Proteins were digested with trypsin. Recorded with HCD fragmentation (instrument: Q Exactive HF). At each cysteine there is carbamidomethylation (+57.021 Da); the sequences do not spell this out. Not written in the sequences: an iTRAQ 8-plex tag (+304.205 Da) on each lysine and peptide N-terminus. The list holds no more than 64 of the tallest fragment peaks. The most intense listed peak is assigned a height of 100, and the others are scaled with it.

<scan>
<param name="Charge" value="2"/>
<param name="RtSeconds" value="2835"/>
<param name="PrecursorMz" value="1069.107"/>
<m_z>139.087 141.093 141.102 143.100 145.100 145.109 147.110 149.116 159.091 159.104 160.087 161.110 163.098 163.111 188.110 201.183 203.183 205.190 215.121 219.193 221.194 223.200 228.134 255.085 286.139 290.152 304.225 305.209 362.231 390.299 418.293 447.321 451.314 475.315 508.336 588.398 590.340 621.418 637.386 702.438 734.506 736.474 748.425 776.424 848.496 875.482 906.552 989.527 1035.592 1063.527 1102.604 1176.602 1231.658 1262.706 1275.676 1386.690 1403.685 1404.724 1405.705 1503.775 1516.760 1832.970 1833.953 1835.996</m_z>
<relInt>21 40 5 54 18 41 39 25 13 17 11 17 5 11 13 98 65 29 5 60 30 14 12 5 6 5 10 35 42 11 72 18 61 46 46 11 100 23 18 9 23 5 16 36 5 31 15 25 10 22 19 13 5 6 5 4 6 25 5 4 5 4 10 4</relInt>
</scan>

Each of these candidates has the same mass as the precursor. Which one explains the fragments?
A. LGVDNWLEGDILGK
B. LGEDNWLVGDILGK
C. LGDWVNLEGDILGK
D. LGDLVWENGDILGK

Candidate C, LGDWVNLEGDILGK.

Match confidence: 0.99
Assignments: 451.314 y1, 508.336 y2, 621.418 y3, 734.506 y4, 906.552 y6, 1035.592 y7, 1262.706 y9, 418.293 b1, 475.315 b2, 590.340 b3, 776.424 b4, 875.482 b5, 989.527 b6, 1102.604 b7, 1231.658 b8, 1403.685 b10, 1516.760 b11, 1386.690 b10-NH3, 390.299 a1, 447.321 a2, 748.425 a4, 286.139 int GDI, 159.091 Imm-W, 305.209 whole tag